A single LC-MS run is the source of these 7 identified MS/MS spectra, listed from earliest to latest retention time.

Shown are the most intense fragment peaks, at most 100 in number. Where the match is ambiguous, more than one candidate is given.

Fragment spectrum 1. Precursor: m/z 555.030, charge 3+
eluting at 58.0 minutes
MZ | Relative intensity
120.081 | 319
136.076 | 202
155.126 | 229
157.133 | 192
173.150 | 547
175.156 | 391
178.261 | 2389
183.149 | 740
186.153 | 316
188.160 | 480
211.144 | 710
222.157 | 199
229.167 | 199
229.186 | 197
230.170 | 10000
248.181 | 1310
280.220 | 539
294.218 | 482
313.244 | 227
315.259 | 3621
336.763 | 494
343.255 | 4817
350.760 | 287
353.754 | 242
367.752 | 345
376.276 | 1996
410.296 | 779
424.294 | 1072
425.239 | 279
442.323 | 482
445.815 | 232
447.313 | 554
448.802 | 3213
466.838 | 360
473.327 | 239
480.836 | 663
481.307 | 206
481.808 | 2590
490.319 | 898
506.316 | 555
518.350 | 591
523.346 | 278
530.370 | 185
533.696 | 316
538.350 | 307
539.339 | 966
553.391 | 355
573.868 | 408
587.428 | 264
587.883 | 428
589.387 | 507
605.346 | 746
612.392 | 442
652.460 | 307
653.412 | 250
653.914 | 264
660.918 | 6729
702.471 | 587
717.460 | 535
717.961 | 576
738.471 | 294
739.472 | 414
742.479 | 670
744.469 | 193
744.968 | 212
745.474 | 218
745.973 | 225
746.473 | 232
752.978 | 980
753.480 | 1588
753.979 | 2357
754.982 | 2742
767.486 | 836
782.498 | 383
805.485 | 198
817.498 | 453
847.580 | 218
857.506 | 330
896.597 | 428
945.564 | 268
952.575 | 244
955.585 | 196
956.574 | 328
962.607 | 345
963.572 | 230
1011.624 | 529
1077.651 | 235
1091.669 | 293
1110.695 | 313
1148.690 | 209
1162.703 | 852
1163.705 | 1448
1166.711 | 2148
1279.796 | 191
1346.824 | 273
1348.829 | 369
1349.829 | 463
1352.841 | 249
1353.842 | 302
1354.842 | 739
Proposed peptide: [TMT6plex]-LPIVDK[TMT6plex]YK[TMT6plex] (prob. 99%)
Modified residues: a TMT 6/10/11-plex tag on the N-terminus, a TMT 6/10/11-plex tag on K6 and a TMT 6/10/11-plex tag on K8
Intensity explained: 44%
Assigned peaks: 376.276 (y1) | 539.339 (y2) | 896.597 (y3) | 448.802 (y3^2) | 1011.624 (y4) | 506.316 (y4^2) | 1110.695 (y5) | 612.392 (y6^2) | 660.918 (y7^2) | 343.255 (b1) | 553.391 (b3) | 652.460 (b4) | 767.486 (b5) | 315.259 (a1) | 425.239 (int. PIVD) | 782.498 (int. PIVDK[TMT6plex]) | 945.564 (int. PIVDK[TMT6plex]Y) | 136.076 (imm(Y)) | 230.170 (whole tag)
Probable co-eluting peptide: [TMT6plex]-K[TMT6plex]FIDIAAAK[TMT6plex], 3+, precursor 555.36. Ions: 447.313 (y2) | 518.350 (y3) | 589.387 (y4) | 702.471 (y5) | 817.498 (y6) | 847.580 (b3) | 962.607 (b4) | 1077.651 (y8)

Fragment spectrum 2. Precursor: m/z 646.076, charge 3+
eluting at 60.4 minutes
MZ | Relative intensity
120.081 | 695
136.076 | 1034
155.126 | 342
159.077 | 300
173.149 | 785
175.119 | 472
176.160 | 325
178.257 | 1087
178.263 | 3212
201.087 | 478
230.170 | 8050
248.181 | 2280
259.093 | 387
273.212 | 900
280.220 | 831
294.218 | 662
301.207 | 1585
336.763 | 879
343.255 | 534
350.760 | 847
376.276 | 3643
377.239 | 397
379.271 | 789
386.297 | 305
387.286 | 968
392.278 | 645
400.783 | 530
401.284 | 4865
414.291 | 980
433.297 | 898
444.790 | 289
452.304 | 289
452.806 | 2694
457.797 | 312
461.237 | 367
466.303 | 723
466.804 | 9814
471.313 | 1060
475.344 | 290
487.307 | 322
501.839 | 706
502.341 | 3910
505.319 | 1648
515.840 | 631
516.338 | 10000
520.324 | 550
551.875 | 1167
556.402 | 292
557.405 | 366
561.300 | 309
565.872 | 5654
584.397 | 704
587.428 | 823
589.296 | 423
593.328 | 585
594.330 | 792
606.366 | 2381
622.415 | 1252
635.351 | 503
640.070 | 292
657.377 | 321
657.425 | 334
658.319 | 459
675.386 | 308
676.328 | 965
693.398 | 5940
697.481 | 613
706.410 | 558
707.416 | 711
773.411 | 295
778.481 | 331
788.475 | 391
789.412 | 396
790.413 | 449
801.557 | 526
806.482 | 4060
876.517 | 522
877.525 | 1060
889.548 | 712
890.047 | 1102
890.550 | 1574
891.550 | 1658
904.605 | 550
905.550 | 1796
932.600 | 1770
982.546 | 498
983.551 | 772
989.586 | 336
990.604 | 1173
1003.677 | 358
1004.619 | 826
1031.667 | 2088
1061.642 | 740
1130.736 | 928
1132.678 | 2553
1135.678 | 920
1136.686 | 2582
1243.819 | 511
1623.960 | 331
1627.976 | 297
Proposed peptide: [TMT6plex]-K[TMT6plex]LTMVVLSTEK[TMT6plex] (prob. 99%)
Modified residues: a TMT 6/10/11-plex tag on the N-terminus, a TMT 6/10/11-plex tag on K1 and a TMT 6/10/11-plex tag on K11
Intensity explained: 54%
From protein: THO complex subunit 2 (Thoc2, A0A8C2M7L1)
Residues: 312-322
Assigned peaks: 376.276 (y1) | 505.319 (y2) | 606.366 (y3) | 693.398 (y4) | 806.482 (y5) | 905.550 (y6) | 1004.619 (y7) | 587.428 (b1) | 294.218 (b1^2) | 350.760 (b2^2) | 801.557 (b3) | 401.284 (b3^2) | 932.600 (b4) | 466.804 (b4^2) | 1031.667 (b5) | 516.338 (b5^2) | 1130.736 (b6) | 565.872 (b6^2) | 1243.819 (b7) | 622.415 (b7^2) | 487.307 (y2-H2O) | 675.386 (y4-H2O) | 788.475 (y5-H2O) | 392.278 (b3-H2O^2) | 457.797 (b4-H2O^2) | 904.605 (a4) | 1003.677 (a5) | 640.070 (p-H2O^3) | 230.170 (whole tag)

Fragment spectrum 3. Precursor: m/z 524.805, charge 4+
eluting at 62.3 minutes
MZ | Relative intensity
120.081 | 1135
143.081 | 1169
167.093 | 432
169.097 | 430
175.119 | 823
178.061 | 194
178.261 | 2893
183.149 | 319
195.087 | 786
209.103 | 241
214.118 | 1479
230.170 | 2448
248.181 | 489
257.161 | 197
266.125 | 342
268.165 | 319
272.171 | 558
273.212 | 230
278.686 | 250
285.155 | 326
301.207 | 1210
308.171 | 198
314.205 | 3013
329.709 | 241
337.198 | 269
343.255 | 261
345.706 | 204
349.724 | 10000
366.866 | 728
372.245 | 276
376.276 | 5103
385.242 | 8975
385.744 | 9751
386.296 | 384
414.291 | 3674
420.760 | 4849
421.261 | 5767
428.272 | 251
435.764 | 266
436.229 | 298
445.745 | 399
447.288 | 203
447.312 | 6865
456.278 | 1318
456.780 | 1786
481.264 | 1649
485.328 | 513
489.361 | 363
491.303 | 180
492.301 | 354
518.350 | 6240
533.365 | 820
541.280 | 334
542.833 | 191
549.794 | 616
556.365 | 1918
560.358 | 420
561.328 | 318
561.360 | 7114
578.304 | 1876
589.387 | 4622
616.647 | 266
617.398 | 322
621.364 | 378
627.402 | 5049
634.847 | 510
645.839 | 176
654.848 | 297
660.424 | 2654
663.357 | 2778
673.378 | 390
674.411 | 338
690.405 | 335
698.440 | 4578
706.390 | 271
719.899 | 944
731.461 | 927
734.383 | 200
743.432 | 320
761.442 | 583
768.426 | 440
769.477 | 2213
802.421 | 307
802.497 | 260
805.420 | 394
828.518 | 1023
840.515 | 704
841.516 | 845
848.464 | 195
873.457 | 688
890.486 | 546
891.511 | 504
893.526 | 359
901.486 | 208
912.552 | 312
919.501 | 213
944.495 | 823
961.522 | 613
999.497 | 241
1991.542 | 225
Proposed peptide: [TMT6plex]-ALFPLGLGHAAEYVRPR (prob. 99%)
Modified residues: a TMT 6/10/11-plex tag on the N-terminus
Intensity explained: 25%
Assigned peaks: 175.119 (y1) | 272.171 (y2) | 428.272 (y3) | 690.405 (y5) | 345.706 (y5^2) | 890.486 (y7) | 445.745 (y7^2) | 961.522 (y8) | 481.264 (y8^2) | 549.794 (y9^2) | 366.866 (y9^3) | 578.304 (y10^2) | 634.847 (y11^2) | 663.357 (y12^2) | 719.899 (y13^2) | 768.426 (y14^2) | 301.207 (b1) | 414.291 (b2) | 561.360 (b3) | 828.518 (b6) | 673.378 (y5-NH3) | 802.421 (y6-NH3) | 873.457 (y7-NH3) | 944.495 (y8-NH3) | 541.280 (y9-NH3^2) | 654.848 (y12-NH3^2) | 273.212 (a1) | 386.296 (a2) | 533.365 (a3) | 266.125 (int. GHA) | 268.165 (int. PLG) | 308.171 (int. LGH) | 120.081 (imm(F)) | 230.170 (whole tag)
Probable co-eluting peptide: [TMT6plex]-AAIAAAAAAAAAAK[TMT6plex], 3+, precursor 524.33. Ions: 372.245 (b2) | 376.276 (y1) | 447.312 (y2) | 485.328 (b3) | 518.350 (y3) | 556.365 (b4) | 589.387 (y4) | 627.402 (b5) | 660.424 (y5) | 698.440 (b6) | 731.461 (y6) | 769.477 (b7) | 802.497 (y7) | 840.515 (b8)

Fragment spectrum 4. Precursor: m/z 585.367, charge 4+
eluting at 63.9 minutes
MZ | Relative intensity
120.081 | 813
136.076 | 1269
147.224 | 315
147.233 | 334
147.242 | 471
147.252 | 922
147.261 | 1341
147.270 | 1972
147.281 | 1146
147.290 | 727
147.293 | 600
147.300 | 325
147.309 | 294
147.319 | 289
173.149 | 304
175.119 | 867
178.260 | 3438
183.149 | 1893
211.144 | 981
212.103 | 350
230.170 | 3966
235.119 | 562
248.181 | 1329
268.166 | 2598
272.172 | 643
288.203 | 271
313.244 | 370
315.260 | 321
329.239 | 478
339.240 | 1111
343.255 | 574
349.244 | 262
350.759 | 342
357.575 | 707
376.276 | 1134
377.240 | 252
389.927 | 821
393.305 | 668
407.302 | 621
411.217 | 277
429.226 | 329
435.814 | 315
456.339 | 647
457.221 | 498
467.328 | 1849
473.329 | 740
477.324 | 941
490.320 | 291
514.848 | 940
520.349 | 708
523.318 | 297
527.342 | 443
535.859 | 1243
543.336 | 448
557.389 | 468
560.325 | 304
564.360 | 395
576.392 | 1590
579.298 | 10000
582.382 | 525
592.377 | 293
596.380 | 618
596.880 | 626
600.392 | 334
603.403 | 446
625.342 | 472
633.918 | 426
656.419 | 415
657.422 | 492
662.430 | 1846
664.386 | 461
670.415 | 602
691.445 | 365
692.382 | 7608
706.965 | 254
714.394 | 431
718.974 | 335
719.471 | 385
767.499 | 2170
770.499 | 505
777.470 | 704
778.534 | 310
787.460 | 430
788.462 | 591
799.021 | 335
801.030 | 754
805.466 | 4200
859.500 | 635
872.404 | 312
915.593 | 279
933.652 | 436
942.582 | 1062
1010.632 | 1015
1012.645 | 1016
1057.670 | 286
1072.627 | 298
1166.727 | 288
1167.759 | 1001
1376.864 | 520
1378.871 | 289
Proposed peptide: [TMT6plex]-FSDLIPIGVPHK[TMT6plex]VTK[TMT6plex] (prob. 99%)
Modified residues: a TMT 6/10/11-plex tag on the N-terminus, a TMT 6/10/11-plex tag on K12 and a TMT 6/10/11-plex tag on K15
Intensity explained: 55%
Assigned peaks: 376.276 (y1) | 477.324 (y2) | 576.392 (y3) | 933.652 (y4) | 467.328 (y4^2) | 535.859 (y5^2) | 357.575 (y5^3) | 1167.759 (y6) | 389.927 (y6^3) | 633.918 (y7^2) | 662.430 (y8^2) | 718.974 (y9^2) | 767.499 (y10^2) | 377.240 (b1) | 579.298 (b3) | 692.382 (b4) | 805.466 (b5) | 1072.627 (b8) | 527.342 (y5-NH3^2) | 787.460 (b5-H2O) | 349.244 (a1) | 664.386 (a4) | 777.470 (a5) | 183.149 (int. IP-CO) | 211.144 (int. IP) | 235.119 (int. PH) | 268.166 (int. PIG) | 592.377 (int. PHK[TMT6plex]) | 691.445 (int. VPHK[TMT6plex]) | 120.081 (imm(F)) | 230.170 (whole tag) | 719.471 (y9^2 iso1)

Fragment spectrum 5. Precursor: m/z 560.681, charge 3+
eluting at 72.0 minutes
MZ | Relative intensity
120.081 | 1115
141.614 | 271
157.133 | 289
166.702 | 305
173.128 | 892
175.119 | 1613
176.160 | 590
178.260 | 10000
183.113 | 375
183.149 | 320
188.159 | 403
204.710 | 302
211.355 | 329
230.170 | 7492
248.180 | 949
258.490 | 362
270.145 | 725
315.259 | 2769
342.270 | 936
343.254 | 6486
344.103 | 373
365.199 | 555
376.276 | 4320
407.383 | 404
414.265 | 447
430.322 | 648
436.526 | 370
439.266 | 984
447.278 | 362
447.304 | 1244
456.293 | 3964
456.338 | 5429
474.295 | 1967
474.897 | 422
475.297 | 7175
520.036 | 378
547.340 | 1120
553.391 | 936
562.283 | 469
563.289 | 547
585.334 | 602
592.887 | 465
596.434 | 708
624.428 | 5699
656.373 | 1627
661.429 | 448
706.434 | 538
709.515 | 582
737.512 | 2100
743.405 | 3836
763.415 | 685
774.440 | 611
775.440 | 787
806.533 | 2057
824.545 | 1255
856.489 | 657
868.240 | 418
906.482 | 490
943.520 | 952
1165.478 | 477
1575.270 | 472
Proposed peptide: [TMT6plex]-LLPALSLSAEPALR (prob. 99%)
Modified residues: a TMT 6/10/11-plex tag on the N-terminus
Intensity explained: 53%
Assigned peaks: 175.119 (y1) | 456.293 (y4) | 585.334 (y5) | 656.373 (y6) | 743.405 (y7) | 856.489 (y8) | 943.520 (y9) | 343.254 (b1) | 456.338 (b2) | 553.391 (b3) | 624.428 (b4) | 737.512 (b5) | 824.545 (b6) | 439.266 (y4-NH3) | 806.533 (b6-H2O) | 315.259 (a1) | 596.434 (a4) | 709.515 (a5) | 230.170 (whole tag)

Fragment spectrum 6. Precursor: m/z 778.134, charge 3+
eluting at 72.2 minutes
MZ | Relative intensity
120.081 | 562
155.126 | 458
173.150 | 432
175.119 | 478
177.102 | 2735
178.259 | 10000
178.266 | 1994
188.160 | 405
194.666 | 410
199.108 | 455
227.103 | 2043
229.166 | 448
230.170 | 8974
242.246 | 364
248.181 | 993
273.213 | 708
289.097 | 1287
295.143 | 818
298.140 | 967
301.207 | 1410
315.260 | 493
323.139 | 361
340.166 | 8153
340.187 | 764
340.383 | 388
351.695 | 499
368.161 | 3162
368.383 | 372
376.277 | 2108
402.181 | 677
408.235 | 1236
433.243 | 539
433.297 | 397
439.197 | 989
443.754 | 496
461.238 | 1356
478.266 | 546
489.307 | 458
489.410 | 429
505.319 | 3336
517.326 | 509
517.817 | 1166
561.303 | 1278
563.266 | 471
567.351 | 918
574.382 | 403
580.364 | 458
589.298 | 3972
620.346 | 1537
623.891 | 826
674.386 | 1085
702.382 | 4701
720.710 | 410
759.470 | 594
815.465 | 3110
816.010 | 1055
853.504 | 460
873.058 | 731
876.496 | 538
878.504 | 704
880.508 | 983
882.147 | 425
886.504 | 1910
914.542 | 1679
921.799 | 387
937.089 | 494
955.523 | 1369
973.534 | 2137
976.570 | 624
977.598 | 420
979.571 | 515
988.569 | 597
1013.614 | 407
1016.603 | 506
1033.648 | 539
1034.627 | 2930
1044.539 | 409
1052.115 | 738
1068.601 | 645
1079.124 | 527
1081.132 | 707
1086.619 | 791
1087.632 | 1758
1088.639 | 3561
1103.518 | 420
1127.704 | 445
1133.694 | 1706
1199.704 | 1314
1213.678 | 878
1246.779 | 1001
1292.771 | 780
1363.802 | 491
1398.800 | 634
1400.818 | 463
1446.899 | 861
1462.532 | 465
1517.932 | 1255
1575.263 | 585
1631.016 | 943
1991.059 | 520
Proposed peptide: [TMT6plex]-AC[Carbamidomethyl]QIIASILVGK[TMT6plex]DEK[TMT6plex] (prob. 99%)
Modified residues: a TMT 6/10/11-plex tag on the N-terminus, carbamidomethylation on C2, a TMT 6/10/11-plex tag on K12 and a TMT 6/10/11-plex tag on K15
Intensity explained: 47%
Assigned peaks: 376.277 (y1) | 505.319 (y2) | 620.346 (y3) | 977.598 (y4) | 489.307 (y4^2) | 1034.627 (y5) | 517.817 (y5^2) | 1133.694 (y6) | 567.351 (y6^2) | 1246.779 (y7) | 623.891 (y7^2) | 1446.899 (y9) | 1517.932 (y10) | 759.470 (y10^2) | 1631.016 (y11) | 816.010 (y11^2) | 1016.603 (y14^2) | 301.207 (b1) | 461.238 (b2) | 589.298 (b3) | 702.382 (b4) | 815.465 (b5) | 886.504 (b6) | 973.534 (b7) | 1086.619 (b8) | 1199.704 (b9) | 914.542 (b13^2) | 955.523 (b7-H2O) | 1068.601 (b8-H2O) | 273.213 (a1) | 433.243 (a2) | 561.303 (a3) | 674.386 (a4) | 402.181 (int. C[Carbamidomethyl]QI) | 230.170 (whole tag)

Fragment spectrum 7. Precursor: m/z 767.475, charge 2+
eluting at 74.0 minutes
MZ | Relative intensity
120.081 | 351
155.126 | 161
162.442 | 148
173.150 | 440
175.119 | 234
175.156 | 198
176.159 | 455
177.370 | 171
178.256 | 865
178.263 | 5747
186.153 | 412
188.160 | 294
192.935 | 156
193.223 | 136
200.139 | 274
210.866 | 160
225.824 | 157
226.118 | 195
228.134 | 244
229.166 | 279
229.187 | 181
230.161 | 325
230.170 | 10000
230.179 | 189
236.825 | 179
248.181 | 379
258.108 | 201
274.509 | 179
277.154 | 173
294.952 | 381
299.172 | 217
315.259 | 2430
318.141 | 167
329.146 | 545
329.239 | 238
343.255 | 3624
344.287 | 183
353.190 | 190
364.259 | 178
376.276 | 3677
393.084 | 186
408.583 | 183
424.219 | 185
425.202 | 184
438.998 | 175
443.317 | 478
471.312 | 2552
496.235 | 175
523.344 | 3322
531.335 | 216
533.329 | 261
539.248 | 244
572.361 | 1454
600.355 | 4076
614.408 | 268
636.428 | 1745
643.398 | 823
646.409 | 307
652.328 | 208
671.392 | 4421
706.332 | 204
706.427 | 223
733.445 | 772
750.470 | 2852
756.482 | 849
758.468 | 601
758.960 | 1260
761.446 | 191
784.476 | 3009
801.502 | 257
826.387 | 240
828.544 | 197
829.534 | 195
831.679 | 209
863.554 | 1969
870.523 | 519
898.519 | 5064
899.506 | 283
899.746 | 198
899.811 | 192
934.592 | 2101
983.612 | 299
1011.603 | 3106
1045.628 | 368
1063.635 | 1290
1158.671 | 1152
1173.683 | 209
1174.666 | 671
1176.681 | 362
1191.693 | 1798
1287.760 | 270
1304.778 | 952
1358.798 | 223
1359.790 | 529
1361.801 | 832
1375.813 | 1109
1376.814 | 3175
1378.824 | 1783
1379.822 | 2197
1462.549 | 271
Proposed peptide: [TMT6plex]-LQEALNLFK[TMT6plex] (prob. 99%)
Modified residues: a TMT 6/10/11-plex tag on the N-terminus and a TMT 6/10/11-plex tag on K9
Intensity explained: 70%
Assigned peaks: 376.276 (y1) | 523.344 (y2) | 636.428 (y3) | 750.470 (y4) | 863.554 (y5) | 934.592 (y6) | 1063.635 (y7) | 1191.693 (y8) | 343.255 (b1) | 471.312 (b2) | 600.355 (b3) | 671.392 (b4) | 784.476 (b5) | 898.519 (b6) | 1011.603 (b7) | 1158.671 (b8) | 733.445 (y4-NH3) | 1045.628 (y7-H2O) | 1173.683 (y8-H2O) | 1174.666 (y8-NH3) | 315.259 (a1) | 443.317 (a2) | 572.361 (a3) | 643.398 (a4) | 756.482 (a5) | 870.523 (a6) | 983.612 (a7) | 758.468 (p-H2O^2) | 758.960 (p-NH3^2) | 200.139 (int. LN-CO) | 228.134 (int. LN) | 258.108 (int. QE) | 299.172 (int. ALN) | 329.146 (int. QEA) | 120.081 (imm(F)) | 230.170 (whole tag)

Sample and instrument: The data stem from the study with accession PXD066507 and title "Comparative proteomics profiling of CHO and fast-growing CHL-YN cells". The sample originates from Cricetulus griseus. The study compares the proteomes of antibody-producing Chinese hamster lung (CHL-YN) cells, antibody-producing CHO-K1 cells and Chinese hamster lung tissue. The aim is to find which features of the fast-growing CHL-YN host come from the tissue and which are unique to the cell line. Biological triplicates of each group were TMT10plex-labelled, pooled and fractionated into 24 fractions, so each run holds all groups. RIPA lysis, DTT/iodoacetamide, SP3 cleanup, on-bead trypsin digestion, TMT10plex labelling, pooling, basic reversed-phase fractionation into 24 fractions; nanoLC C18 90 min gradient, Orbitrap Fusion Lumos, data-dependent top-15 HCD MS2. Sample conditions: tmt channels: CHO-K1-IgG cells, CHL-YN-IgG cells, lung tissue (triplicates); fraction: 23. Digestion enzyme: trypsin. Fragmentation was carried out by HCD, with Orbitrap Fusion Lumos as the instrument.